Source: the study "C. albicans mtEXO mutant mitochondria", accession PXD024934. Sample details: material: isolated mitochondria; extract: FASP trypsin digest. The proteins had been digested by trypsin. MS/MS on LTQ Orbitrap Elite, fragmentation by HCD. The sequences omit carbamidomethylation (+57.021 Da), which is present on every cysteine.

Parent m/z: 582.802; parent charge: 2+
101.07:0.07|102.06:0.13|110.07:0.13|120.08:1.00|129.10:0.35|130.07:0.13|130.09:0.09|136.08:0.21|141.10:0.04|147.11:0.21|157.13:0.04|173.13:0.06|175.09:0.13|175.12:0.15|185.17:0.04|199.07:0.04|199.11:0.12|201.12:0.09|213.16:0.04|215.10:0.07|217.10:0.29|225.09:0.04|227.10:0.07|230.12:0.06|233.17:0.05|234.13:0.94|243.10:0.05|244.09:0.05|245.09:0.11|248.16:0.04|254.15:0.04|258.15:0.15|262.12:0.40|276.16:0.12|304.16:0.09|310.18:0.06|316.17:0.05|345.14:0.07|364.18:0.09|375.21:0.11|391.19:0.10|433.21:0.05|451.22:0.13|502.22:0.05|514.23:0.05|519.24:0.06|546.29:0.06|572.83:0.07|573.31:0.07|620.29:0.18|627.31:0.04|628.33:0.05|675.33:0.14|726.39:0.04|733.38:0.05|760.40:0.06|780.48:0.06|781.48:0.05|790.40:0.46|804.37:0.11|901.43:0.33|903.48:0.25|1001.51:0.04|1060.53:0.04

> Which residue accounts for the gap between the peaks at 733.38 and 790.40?
Measured gap 57.02 versus residue mass 57.02: a match to glycine (G).

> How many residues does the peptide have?
Residue count: 10.

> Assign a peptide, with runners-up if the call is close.
NFIGLTQDEK - confident, 99%

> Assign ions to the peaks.
imm. Q = 101.07, imm. E = 102.06, imm. F = 120.08, y1-H2O+ = 129.10, y1-NH3+ = 130.09, y1+ = 147.11, int TQ = 230.12, a2+ = 234.13, int QD = 244.09, b2-NH3+ = 245.09, y2-H2O+ = 258.15, b2+ = 262.12, y2+ = 276.16, int TQD = 345.14, b3+ = 375.21, y3+ = 391.19, y4-NH3+ = 502.22, y4+ = 519.24, y5+ = 620.29, y6+ = 733.38, y7+ = 790.40, y8+ = 903.48
Probable second peptide in the scan: FNPEELEER (2+), giving y1+ = 175.12, y2+ = 304.16, y3+ = 433.21, y4+ = 546.29, y5+ = 675.33, y7+ = 901.43